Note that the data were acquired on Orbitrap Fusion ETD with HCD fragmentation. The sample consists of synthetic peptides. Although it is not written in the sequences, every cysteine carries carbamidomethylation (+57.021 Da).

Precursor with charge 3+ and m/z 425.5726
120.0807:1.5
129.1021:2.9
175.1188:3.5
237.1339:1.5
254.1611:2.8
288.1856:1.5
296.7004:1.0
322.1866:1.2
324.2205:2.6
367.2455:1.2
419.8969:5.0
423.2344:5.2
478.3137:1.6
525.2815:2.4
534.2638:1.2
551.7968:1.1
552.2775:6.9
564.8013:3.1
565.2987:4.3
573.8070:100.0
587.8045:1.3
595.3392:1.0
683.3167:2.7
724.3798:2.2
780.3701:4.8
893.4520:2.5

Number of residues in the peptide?
It has 10 residues.

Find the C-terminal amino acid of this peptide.
R = arginine.

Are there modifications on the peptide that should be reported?
No, none.

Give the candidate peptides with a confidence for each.
KPRIPMETFR
Estimated probability: 99%

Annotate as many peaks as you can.
  120.0807 imm. F
  175.1188 y1
  254.1611 internal-PR
  288.1856 b5-NH3 2+
  296.7004 b5 2+
  322.1866 y2
  367.2455 internal-PRI
  419.8969 p-NH3 3+
  423.2344 y3
  478.3137 b4-NH3
  525.2815 y8 2+
  534.2638 y4-H2O
  552.2775 y4
  564.8013 y9-H2O 2+
  565.2987 y9-NH3 2+
  573.8070 y9 2+
  595.3392 internal-PRIPM
  683.3167 y5
  724.3798 internal-PRIPME
  780.3701 y6
  893.4520 y7

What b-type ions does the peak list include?
b5.

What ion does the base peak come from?
The peak at m/z 573.8070 comes from y9 2+, that is, the last 9 residues (PRIPMETFR), charge 2+.